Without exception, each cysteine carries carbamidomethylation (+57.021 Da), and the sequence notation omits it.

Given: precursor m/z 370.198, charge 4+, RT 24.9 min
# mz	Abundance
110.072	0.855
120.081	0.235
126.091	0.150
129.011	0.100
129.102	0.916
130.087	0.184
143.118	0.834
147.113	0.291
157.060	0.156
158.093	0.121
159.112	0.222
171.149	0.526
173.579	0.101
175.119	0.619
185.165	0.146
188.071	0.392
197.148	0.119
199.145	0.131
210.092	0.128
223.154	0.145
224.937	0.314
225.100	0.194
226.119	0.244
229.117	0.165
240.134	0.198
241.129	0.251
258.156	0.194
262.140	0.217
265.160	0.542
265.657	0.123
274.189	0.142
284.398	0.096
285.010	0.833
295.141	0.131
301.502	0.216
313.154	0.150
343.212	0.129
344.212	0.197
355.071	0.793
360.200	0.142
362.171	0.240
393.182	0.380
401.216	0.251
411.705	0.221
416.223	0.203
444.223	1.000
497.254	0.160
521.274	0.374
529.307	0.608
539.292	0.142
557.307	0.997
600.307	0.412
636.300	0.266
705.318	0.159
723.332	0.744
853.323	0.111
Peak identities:
129.102: y1-H2O
130.087: y1-NH3
147.113: y1
241.129: b2-NH3
258.156: b2
262.140: y2
362.171: y6^2
393.182: y3
411.705: y7^2
416.223: a4
444.223: b4
521.274: y4
529.307: a5
539.292: b5-H2O
557.307: b5
600.307: b11-NH3^2
636.300: y5
705.318: y6-H2O
723.332: y6
Suggested sequence: TREGLVVSDKMDK 0.99
Mods: none
Theoretical neutral mass: 1476.7606 Da
Intensity explained: 44%
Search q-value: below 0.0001
From protein: Small ribosomal subunit protein uS17 (rpsQ, A0ABY6ID45)
Residues: 18-30
Species: Streptomyces peucetius
Observed mass: 1476.763 Da
Order not fixed by the main ion series: T1-R2, E3-G4

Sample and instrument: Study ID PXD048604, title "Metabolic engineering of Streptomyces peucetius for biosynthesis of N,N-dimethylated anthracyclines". This sample is of Streptomyces peucetius subsp. caesius origin. Digestion enzyme: trypsin. MS instrument: Q Exactive HF | fragmentation: HCD.